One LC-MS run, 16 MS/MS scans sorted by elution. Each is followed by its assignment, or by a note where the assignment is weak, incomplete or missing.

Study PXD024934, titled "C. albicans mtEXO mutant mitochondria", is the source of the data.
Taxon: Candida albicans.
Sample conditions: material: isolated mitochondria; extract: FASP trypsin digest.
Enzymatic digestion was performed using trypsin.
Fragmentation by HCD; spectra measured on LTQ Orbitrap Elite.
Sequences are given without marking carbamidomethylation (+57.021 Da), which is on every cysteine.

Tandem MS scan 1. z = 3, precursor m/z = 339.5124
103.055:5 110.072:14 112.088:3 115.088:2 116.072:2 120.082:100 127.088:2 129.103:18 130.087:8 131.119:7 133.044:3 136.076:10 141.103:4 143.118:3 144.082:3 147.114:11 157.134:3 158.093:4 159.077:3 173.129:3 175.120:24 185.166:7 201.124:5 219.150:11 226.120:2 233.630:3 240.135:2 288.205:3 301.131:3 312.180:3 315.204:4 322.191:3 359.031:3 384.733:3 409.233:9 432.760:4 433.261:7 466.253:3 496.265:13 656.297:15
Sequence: FVLCSPHR with an M+1 precursor
Confidence: confident
Identified fragments:
103.055 5 ?
110.072 14 imm. H
112.088 3 imm. R-NH3
115.088 2 ?
116.072 2 ?
120.082 100 imm. F
127.088 2 ?
129.103 18 ?
130.087 8 ?
131.119 7 ?
133.044 3 imm. C(cam)
136.076 10 ?
141.103 4 ?
143.118 3 ?
144.082 3 ?
147.114 11 ?
157.134 3 ?
158.093 4 y(1)-NH3
159.077 3 ?
173.129 3 ?
175.120 24 y(1)
185.166 7 ?
201.124 5 ?
219.150 11 a(2)
226.120 2 ?
233.630 3 ?
240.135 2 ?
288.205 3 ?
301.131 3 ?
312.180 3 y(2)
315.204 4 ?
322.191 3 ?
359.031 3 ?
384.733 3 ?
409.233 9 y(3)
432.760 4 ?
433.261 7 ?
466.253 3 ?
496.265 13 y(4)
656.297 15 y(5)

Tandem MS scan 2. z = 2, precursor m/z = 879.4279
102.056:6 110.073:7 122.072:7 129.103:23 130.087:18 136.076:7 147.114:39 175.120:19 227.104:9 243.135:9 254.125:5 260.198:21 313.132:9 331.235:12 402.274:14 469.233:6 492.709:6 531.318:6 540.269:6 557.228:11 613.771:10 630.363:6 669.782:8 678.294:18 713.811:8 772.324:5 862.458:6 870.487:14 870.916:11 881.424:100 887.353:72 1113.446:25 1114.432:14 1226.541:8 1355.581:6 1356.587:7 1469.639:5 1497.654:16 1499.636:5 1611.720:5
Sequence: NREEENDPELEAAIK with an M+1 precursor
Confidence: confident
Identified fragments:
102.056 6 imm. E
110.073 7 ?
122.072 7 ?
129.103 23 y(1)-H2O
130.087 18 y(1)-NH3
136.076 7 ?
147.114 39 y(1)
175.120 19 ?
227.104 9 int PE
243.135 9 int EL
254.125 5 b(2)-NH3
260.198 21 y(2)
313.132 9 ?
331.235 12 y(3)
402.274 14 y(4)
469.233 6 int PELE
492.709 6 b(8)++
531.318 6 y(5)
540.269 6 int PELEA
557.228 11 b(9)++
613.771 10 b(10)++
630.363 6 ?
669.782 8 b(11)-NH3++
678.294 18 b(11)++
713.811 8 b(12)++
772.324 5 b(6)
862.458 6 ?
870.487 14 ?
870.916 11 ?
881.424 100 ?
887.353 72 b(7)
1113.446 25 b(9)
1114.432 14 ?
1226.541 8 b(10)
1355.581 6 b(11)
1356.587 7 b(11) iso1
1469.639 5 ?
1497.654 16 b(13)
1499.636 5 ?
1611.720 5 ?

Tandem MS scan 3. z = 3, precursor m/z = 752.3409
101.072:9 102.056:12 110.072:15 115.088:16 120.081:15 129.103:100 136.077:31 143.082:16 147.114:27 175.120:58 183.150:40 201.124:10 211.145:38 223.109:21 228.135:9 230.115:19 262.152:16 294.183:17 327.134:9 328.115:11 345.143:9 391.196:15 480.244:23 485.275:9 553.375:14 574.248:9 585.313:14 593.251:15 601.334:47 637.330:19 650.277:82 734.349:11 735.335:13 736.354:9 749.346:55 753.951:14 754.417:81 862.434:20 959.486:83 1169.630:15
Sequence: AASDTQSTSDETTPLVGSDESR with an M+1 precursor
Confidence: confident
Identified fragments:
101.072 9 imm. Q
102.056 12 imm. E
110.072 15 ?
115.088 16 a(2)
120.081 15 ?
129.103 100 ?
136.077 31 ?
143.082 16 b(2)
147.114 27 ?
175.120 58 y(1)
183.150 40 int PL-CO
201.124 10 ?
211.145 38 int PL
223.109 21 ?
228.135 9 ?
230.115 19 b(3)
262.152 16 y(2)
294.183 17 ?
327.134 9 b(4)-H2O
328.115 11 ?
345.143 9 b(4)
391.196 15 y(3)
480.244 23 y(9)++
485.275 9 ?
553.375 14 ?
574.248 9 b(6)
585.313 14 ?
593.251 15 y(5)
601.334 47 ?
637.330 19 ?
650.277 82 y(6)
734.349 11 ?
735.335 13 ?
736.354 9 ?
749.346 55 y(7)
753.951 14 ?
754.417 81 ?
862.434 20 y(8)
959.486 83 y(9)
1169.630 15 ?

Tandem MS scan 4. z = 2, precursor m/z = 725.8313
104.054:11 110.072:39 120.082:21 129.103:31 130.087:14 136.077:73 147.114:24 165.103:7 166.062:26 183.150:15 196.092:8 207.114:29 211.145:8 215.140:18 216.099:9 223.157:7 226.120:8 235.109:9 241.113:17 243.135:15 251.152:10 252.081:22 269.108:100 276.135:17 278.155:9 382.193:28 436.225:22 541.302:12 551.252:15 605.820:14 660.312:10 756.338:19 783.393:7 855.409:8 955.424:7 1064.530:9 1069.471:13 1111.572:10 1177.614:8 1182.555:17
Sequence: MHLNFQEN(+0.98)GTMK
Confidence: confident
Identified fragments:
104.054 11 imm. M
110.072 39 imm. H
120.082 21 imm. F
129.103 31 y(1)-H2O
130.087 14 y(1)-NH3
136.077 73 ?
147.114 24 y(1)
165.103 7 ?
166.062 26 ?
183.150 15 ?
196.092 8 ?
207.114 29 ?
211.145 8 ?
215.140 18 ?
216.099 9 ?
223.157 7 int HL-CO
226.120 8 ?
235.109 9 ?
241.113 17 a(2)
243.135 15 ?
251.152 10 int HL
252.081 22 ?
269.108 100 b(2)
276.135 17 int FQ
278.155 9 y(2)
382.193 28 b(3)
436.225 22 y(4)
541.302 12 ?
551.252 15 y(5)
605.820 14 ?
660.312 10 y(11)++
756.338 19 ?
783.393 7 ?
855.409 8 ?
955.424 7 y(8)
1064.530 9 ?
1069.471 13 y(9)
1111.572 10 ?
1177.614 8 ?
1182.555 17 y(10)

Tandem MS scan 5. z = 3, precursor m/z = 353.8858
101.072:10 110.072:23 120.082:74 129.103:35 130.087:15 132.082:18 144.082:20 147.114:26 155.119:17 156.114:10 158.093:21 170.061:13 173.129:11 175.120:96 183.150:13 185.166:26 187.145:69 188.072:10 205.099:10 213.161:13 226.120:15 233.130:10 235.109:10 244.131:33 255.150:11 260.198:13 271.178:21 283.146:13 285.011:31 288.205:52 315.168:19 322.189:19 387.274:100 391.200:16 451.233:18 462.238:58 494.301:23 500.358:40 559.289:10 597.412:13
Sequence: KDFAPLVIR with an M+1 precursor
Confidence: confident
Identified fragments:
101.072 10 ?
110.072 23 ?
120.082 74 imm. F
129.103 35 ?
130.087 15 ?
132.082 18 ?
144.082 20 ?
147.114 26 ?
155.119 17 ?
156.114 10 ?
158.093 21 y(1)-NH3
170.061 13 ?
173.129 11 ?
175.120 96 y(1)
183.150 13 ?
185.166 26 int LV-CO
187.145 69 ?
188.072 10 ?
205.099 10 ?
213.161 13 int LV
226.120 15 b(2)-H2O
233.130 10 ?
235.109 10 ?
244.131 33 b(2)
255.150 11 ?
260.198 13 ?
271.178 21 y(2)-NH3
283.146 13 ?
285.011 31 ?
288.205 52 y(2)
315.168 19 ?
322.189 19 ?
387.274 100 y(3)
391.200 16 b(3)
451.233 18 ?
462.238 58 b(4)
494.301 23 ?
500.358 40 y(4)
559.289 10 b(5)
597.412 13 y(5)

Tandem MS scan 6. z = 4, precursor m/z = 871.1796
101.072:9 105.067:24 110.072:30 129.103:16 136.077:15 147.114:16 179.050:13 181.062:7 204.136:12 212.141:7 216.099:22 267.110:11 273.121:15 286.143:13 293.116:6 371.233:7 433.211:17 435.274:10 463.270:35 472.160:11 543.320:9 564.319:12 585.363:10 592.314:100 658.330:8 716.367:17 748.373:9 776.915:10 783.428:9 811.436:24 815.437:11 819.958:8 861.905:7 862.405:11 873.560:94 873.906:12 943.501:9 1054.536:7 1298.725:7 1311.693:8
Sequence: SQGLSPNLIHSHPHNYPQGSQEQQVTTYGFK with an M+2 precursor
Confidence: possible
Identified fragments:
101.072 9 imm. Q
105.067 24 ?
110.072 30 imm. H
129.103 16 y(1)-H2O
136.077 15 imm. Y
147.114 16 y(1)
179.050 13 ?
181.062 7 ?
204.136 12 ?
212.141 7 ?
216.099 22 b(2)
267.110 11 ?
273.121 15 b(3)
286.143 13 ?
293.116 6 ?
371.233 7 ?
433.211 17 ?
435.274 10 ?
463.270 35 ?
472.160 11 ?
543.320 9 ?
564.319 12 ?
585.363 10 ?
592.314 100 ?
658.330 8 ?
716.367 17 y(6)
748.373 9 ?
776.915 10 ?
783.428 9 ?
811.436 24 ?
815.437 11 y(7)
819.958 8 ?
861.905 7 ?
862.405 11 ?
873.560 94 ?
873.906 12 ?
943.501 9 y(8)
1054.536 7 y(9)-NH3
1298.725 7 ?
1311.693 8 ?

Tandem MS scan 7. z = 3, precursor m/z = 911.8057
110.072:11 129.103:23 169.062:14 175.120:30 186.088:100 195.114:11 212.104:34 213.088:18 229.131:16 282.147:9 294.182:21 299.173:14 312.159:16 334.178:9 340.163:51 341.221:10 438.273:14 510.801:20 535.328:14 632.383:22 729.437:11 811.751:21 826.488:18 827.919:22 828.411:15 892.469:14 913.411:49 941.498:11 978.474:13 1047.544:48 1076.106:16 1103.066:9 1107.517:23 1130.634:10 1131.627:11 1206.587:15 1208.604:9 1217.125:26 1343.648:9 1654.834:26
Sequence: ANLPNQPDVKPLTHVENMQTTIDR with an M+2 precursor
Confidence: probable
Identified fragments:
110.072 11 imm. H
129.103 23 ?
169.062 14 b(2)-NH3
175.120 30 y(1)
186.088 100 b(2)
195.114 11 ?
212.104 34 int PN
213.088 18 int PD
229.131 16 ?
282.147 9 b(3)-NH3
294.182 21 ?
299.173 14 b(3)
312.159 16 int PDV
334.178 9 ?
340.163 51 int PNQ
341.221 10 ?
438.273 14 ?
510.801 20 ?
535.328 14 ?
632.383 22 ?
729.437 11 ?
811.751 21 y(21)+++
826.488 18 ?
827.919 22 y(14)++
828.411 15 ?
892.469 14 ?
913.411 49 ?
941.498 11 y(16)++
978.474 13 y(8)
1047.544 48 y(18)++
1076.106 16 ?
1103.066 9 y(19)-NH3++
1107.517 23 y(9)
1130.634 10 ?
1131.627 11 ?
1206.587 15 y(10)
1208.604 9 y(21)-NH3++
1217.125 26 y(21)++
1343.648 9 y(11)
1654.834 26 y(14)

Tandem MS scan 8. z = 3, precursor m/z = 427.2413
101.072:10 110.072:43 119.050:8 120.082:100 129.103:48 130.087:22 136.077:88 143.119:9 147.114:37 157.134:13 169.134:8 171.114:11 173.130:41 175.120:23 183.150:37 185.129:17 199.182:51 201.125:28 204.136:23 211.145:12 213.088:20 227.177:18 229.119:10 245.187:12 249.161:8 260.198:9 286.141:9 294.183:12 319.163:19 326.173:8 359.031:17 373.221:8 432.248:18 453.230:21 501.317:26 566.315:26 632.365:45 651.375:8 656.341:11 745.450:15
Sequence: PLPDLQDPTRK
Confidence: possible
Close rivals: TLRKEFVDSGK - unlikely
Another sequence also explains some of the peaks.
Identified fragments for the first candidate:
101.072 10 imm. Q
110.072 43 ?
119.050 8 ?
120.082 100 ?
129.103 48 y(1)-H2O
130.087 22 y(1)-NH3
136.077 88 ?
143.119 9 ?
147.114 37 y(1)
157.134 13 ?
169.134 8 ?
171.114 11 ?
173.130 41 ?
175.120 23 ?
183.150 37 a(2)
185.129 17 ?
199.182 51 ?
201.125 28 ?
204.136 23 ?
211.145 12 b(2)
213.088 20 ?
227.177 18 ?
229.119 10 ?
245.187 12 ?
249.161 8 ?
260.198 9 ?
286.141 9 ?
294.183 12 ?
319.163 19 ?
326.173 8 ?
359.031 17 ?
373.221 8 ?
432.248 18 ?
453.230 21 ?
501.317 26 y(4)
566.315 26 ?
632.365 45 ?
651.375 8 ?
656.341 11 ?
745.450 15 ?

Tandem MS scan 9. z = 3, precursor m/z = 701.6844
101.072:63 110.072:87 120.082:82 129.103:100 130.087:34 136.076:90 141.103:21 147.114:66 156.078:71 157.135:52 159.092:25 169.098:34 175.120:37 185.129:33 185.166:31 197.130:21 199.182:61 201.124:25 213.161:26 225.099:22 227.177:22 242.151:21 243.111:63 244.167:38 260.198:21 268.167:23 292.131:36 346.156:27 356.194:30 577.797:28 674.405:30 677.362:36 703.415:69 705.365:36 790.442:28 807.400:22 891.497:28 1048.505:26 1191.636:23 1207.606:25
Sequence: QQLSYQFPYDESKPFPK with an M+1 precursor
Confidence: likely
Identified fragments:
101.072 63 a(1)
110.072 87 ?
120.082 82 imm. F
129.103 100 y(1)-H2O
130.087 34 y(1)-NH3
136.076 90 imm. Y
141.103 21 ?
147.114 66 y(1)
156.078 71 ?
157.135 52 ?
159.092 25 ?
169.098 34 ?
175.120 37 ?
185.129 33 ?
185.166 31 ?
197.130 21 ?
199.182 61 ?
201.124 25 ?
213.161 26 ?
225.099 22 ?
227.177 22 ?
242.151 21 ?
243.111 63 ?
244.167 38 y(2)
260.198 21 ?
268.167 23 ?
292.131 36 ?
346.156 27 ?
356.194 30 ?
577.797 28 ?
674.405 30 ?
677.362 36 ?
703.415 69 y(6)
705.365 36 ?
790.442 28 ?
807.400 22 ?
891.497 28 ?
1048.505 26 ?
1191.636 23 ?
1207.606 25 y(10)

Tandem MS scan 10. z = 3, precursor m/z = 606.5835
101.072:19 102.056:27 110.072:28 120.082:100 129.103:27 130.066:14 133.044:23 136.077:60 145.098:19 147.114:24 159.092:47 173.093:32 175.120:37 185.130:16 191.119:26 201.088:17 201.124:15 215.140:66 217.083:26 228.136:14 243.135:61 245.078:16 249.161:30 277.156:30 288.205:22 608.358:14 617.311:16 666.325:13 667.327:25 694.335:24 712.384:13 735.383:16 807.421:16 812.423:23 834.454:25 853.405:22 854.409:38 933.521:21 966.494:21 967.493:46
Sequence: no peptide assigned

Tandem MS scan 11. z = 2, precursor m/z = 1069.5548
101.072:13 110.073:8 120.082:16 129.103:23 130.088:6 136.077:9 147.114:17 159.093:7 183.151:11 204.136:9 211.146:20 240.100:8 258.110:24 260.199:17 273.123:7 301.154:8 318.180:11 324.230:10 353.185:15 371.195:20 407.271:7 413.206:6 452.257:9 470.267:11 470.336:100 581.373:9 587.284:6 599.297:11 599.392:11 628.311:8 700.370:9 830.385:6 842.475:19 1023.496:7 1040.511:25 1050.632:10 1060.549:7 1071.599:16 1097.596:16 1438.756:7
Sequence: KGDSAQLGLNIPLSDFYNGK with an M+1 precursor
Confidence: probable
Identified fragments:
101.072 13 imm. Q
110.073 8 ?
120.082 16 imm. F
129.103 23 y(1)-H2O
130.088 6 y(1)-NH3
136.077 9 imm. Y
147.114 17 y(1)
159.093 7 ?
183.151 11 ?
204.136 9 y(2)
211.146 20 ?
240.100 8 ?
258.110 24 ?
260.199 17 ?
273.123 7 ?
301.154 8 b(3)
318.180 11 y(3)
324.230 10 int IPL
353.185 15 ?
371.195 20 ?
407.271 7 ?
413.206 6 int PLSD
452.257 9 ?
470.267 11 ?
470.336 100 ?
581.373 9 ?
587.284 6 b(6)
599.297 11 ?
599.392 11 ?
628.311 8 y(5)
700.370 9 b(7)
830.385 6 y(7)
842.475 19 ?
1023.496 7 y(9)-NH3
1040.511 25 y(9)
1050.632 10 ?
1060.549 7 precursor-NH3++
1071.599 16 ?
1097.596 16 b(11)
1438.756 7 ?

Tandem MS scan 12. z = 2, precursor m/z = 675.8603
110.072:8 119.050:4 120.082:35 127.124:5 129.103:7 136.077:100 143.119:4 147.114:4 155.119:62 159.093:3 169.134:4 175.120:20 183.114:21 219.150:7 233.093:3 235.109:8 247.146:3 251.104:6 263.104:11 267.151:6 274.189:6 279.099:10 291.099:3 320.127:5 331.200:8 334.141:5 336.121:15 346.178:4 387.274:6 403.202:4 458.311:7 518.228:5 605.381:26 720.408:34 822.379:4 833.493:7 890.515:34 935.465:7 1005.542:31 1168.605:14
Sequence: unidentified

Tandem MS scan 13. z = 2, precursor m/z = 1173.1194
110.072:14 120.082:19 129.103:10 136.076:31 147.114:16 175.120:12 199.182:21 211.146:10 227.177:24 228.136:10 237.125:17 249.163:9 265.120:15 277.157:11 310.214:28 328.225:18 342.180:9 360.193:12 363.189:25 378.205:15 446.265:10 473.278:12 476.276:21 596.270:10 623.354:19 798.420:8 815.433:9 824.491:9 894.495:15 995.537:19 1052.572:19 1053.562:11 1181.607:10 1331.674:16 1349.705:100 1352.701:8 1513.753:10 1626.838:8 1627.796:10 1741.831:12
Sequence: LLTYLNNYPAEGTGTLFLSEK with an M+1 precursor
Confidence: likely
Close rivals: LLTYLNN(+0.98)YPAEGTGTLFLSEK - unlikely
The 1 Da shift has two readings: isotope or deamidation.
Identified fragments for the first candidate:
110.072 14 ?
120.082 19 imm. F
129.103 10 y(1)-H2O
136.076 31 imm. Y
147.114 16 y(1)
175.120 12 ?
199.182 21 a(2)
211.146 10 ?
227.177 24 b(2)
228.136 10 int LN
237.125 17 int TY-CO
249.163 9 int YL-CO
265.120 15 int TY
277.157 11 int YL
310.214 28 b(3)-H2O
328.225 18 b(3)
342.180 9 int LNN
360.193 12 int LTY-H2O
363.189 25 y(3)
378.205 15 int LTY
446.265 10 ?
473.278 12 b(4)-H2O
476.276 21 y(4)
596.270 10 ?
623.354 19 ?
798.420 8 ?
815.433 9 b(7)-NH3
824.491 9 ?
894.495 15 y(8)
995.537 19 b(8)
1052.572 19 y(10)
1053.562 11 ?
1181.607 10 y(11)
1331.674 16 b(12)-H2O
1349.705 100 y(13)
1352.701 8 ?
1513.753 10 ?
1626.838 8 ?
1627.796 10 ?
1741.831 12 ?

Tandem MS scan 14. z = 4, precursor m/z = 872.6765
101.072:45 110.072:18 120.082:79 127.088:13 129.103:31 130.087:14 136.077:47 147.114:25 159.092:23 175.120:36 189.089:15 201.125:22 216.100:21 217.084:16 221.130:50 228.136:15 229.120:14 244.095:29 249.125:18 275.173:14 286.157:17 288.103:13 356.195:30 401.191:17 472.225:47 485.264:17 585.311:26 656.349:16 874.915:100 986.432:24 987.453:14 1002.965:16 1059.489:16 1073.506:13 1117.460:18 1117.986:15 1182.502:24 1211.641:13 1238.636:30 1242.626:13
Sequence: unidentified

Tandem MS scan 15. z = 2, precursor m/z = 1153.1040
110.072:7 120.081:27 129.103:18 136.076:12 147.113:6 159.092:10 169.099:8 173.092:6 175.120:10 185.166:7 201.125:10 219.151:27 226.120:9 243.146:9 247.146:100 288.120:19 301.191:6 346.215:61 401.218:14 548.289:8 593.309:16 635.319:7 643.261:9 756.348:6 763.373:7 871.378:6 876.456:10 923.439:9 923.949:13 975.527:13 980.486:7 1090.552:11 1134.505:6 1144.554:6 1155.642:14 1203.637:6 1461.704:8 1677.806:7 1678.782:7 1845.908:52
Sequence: VFVIPATDEEIDVLQSFPER with an M+1 precursor
Confidence: confident
Identified fragments:
110.072 7 ?
120.081 27 imm. F
129.103 18 ?
136.076 12 ?
147.113 6 ?
159.092 10 ?
169.099 8 int PA
173.092 6 int AT
175.120 10 y(1)
185.166 7 ?
201.125 10 ?
219.151 27 a(2)
226.120 9 ?
243.146 9 ?
247.146 100 b(2)
288.120 19 int ATD
301.191 6 ?
346.215 61 b(3)
401.218 14 y(3)
548.289 8 y(4)
593.309 16 y(10)-H2O++
635.319 7 y(5)
643.261 9 int PATDEE
756.348 6 ?
763.373 7 y(6)
871.378 6 ?
876.456 10 y(7)
923.439 9 y(16)++
923.949 13 y(16)++ iso1
975.527 13 y(8)
980.486 7 ?
1090.552 11 y(9)
1134.505 6 ?
1144.554 6 ?
1155.642 14 ?
1203.637 6 y(10)
1461.704 8 y(12)
1677.806 7 y(14)
1678.782 7 ?
1845.908 52 y(16)

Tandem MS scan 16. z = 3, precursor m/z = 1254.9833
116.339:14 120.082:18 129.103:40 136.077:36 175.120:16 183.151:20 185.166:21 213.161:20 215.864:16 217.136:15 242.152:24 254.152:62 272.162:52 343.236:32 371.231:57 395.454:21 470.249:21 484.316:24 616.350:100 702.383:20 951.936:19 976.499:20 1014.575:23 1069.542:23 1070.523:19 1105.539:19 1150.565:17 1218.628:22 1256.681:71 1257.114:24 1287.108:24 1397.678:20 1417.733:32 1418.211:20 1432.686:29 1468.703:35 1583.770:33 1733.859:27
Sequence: ASLVILTQAPLTNYLETHPDQAWQYYQPMLQK with an M+2 precursor
Confidence: possible
Identified fragments:
116.339 14 ?
120.082 18 ?
129.103 40 y(1)-H2O
136.077 36 imm. Y
175.120 16 ?
183.151 20 ?
185.166 21 ?
213.161 20 ?
215.864 16 ?
217.136 15 ?
242.152 24 ?
254.152 62 b(3)-H2O
272.162 52 b(3)
343.236 32 a(4)
371.231 57 b(4)
395.454 21 ?
470.249 21 ?
484.316 24 b(5)
616.350 100 y(5)
702.383 20 int PLTNYL
951.936 19 ?
976.499 20 ?
1014.575 23 ?
1069.542 23 ?
1070.523 19 y(8)
1105.539 19 ?
1150.565 17 ?
1218.628 22 ?
1256.681 71 ?
1257.114 24 ?
1287.108 24 ?
1397.678 20 ?
1417.733 32 ?
1418.211 20 ?
1432.686 29 y(23)++
1468.703 35 ?
1583.770 33 y(12)
1733.859 27 ?